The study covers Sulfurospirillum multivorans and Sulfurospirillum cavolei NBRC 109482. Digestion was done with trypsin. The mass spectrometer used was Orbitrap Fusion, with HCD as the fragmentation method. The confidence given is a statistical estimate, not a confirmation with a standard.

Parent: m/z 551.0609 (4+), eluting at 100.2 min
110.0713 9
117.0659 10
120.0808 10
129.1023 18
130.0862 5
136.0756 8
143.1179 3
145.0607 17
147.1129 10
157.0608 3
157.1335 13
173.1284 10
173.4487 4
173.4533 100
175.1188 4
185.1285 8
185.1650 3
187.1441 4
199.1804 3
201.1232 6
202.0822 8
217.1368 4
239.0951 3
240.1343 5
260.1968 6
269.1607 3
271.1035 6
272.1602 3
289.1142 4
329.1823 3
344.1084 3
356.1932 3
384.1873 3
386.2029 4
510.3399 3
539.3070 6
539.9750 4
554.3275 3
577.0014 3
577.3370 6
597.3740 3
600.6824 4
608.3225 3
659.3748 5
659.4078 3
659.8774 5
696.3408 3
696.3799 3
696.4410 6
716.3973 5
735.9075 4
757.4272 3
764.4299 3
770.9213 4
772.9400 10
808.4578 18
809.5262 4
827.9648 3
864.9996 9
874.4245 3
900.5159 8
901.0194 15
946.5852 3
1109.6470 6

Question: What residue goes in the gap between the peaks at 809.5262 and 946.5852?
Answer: The two peaks differ by 137.0590; this matches histidine (H), residue mass 137.0589.

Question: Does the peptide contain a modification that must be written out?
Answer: None to report.

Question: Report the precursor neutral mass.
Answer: Using (m/z − 1.00728) × 4, the mass is 2200.214 Da.

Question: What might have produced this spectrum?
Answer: SGGSIAIALNHAYHIVSHILK
Probability: 99%

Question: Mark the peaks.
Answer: 147.1129 (y1 +K), 260.1968 (y2 +L), 187.1441 (y3^2+ +I), 510.3399 (y4 +H), 597.3740 (y5 +S), 696.4410 (y6 +V), 809.5262 (y7 +I), 946.5852 (y8 +H), 1109.6470 (y9 +Y), 659.3748 (y11^2+ +HA), 716.3973 (y12^2+ +N), 772.9400 (y13^2+ +L), 808.4578 (y14^2+ +A), 539.3070 (y14^3+), 864.9996 (y15^2+ +I), 577.0014 (y15^3+), 900.5159 (y16^2+ +A), 600.6824 (y16^3+), 145.0607 (b2 +SG), 202.0822 (b3 +G), 289.1142 (b4 +S), 129.1023 (y1-H2O), 130.0862 (y1-NH3), 764.4299 (y13-NH3^2+), 271.1035 (b4-H2O), 384.1873 (b5-H2O), 117.0659 (a2), 157.1335 (internal-IA-CO), 173.1284 (internal-SI-CO), 185.1285 (internal-IA), 201.1232 (internal-SI), 272.1602 (internal-SIA), 329.1823 (internal-GSIA), 110.0713 (imm. H), 136.0756 (imm. Y), 577.3370 (y15^3+ 13C), 659.8774 (y11^2+ 13C), 901.0194 (y16^2+ 13C)

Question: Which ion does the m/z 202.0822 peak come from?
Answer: The peak at m/z 202.0822 comes from b3, that is, the first 3 residues (SGG), charge 1+.

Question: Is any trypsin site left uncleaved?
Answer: None.

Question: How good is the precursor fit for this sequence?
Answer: Calc. m/z 551.0602, error +1.3 ppm.

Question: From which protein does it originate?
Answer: Thioredoxin reductase (SMUL_1623, A0AA86ANX5, Sulfurospirillum multivorans), residues 295 to 315.